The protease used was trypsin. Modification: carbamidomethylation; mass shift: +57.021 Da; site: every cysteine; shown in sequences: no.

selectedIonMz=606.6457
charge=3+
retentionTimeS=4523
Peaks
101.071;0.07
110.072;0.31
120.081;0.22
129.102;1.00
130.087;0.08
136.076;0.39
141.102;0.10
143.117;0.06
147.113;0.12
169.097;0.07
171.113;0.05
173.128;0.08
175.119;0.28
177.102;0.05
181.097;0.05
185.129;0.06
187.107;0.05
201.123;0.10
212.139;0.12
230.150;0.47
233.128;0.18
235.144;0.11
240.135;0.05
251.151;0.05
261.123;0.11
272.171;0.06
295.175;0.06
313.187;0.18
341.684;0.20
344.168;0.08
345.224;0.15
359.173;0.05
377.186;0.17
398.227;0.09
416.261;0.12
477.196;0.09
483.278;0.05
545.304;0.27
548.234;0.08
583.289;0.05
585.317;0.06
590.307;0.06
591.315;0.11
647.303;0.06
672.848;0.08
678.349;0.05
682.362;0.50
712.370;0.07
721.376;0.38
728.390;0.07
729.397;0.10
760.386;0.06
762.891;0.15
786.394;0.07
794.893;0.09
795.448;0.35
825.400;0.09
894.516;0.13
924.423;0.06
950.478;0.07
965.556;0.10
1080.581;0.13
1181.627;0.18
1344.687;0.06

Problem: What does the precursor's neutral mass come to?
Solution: Multiplying (m/z − 1.00728) by 3 gives a neutral mass of 1816.915 Da.

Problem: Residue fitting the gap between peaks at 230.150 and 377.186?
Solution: The gap comes to 147.036. The residue that fits is methionine (M) with oxidation, residue mass 147.035.

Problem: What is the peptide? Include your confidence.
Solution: TKM(ox)PYTDAVIHEIQR 0.99

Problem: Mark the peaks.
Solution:
682.362	y5
230.150	b2
136.076	immonium Y
721.376	y12^2
795.448	y6
110.072	immonium H
175.119	y1
545.304	y4
341.684	y5^2
1181.627	y10
313.187	b3-CH4SO
233.128	internal PY-CO
377.186	b3
762.891	y13-CH4SO^2
894.516	y7
1080.581	y9
416.261	y3
212.139	b2-H2O
591.315	y10^2
261.123	internal PY
965.556	y8
794.893	y13^2
477.196	internal PYTD
398.227	y6^2
548.234	internal PYTDA
672.848	y11^2
712.370	y12-H2O^2
101.071	immonium Q
585.317	parent-CH4SO^3
647.303	internal PYTDAV
1344.687	y11
143.117	internal AV-CO
483.278	y8^2
359.173	b3-H2O
251.151	internal IH
171.113	internal AV

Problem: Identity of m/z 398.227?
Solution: m/z 398.227 corresponds to y6^2, i.e. the last 6 residues (IHEIQR), charge 2+.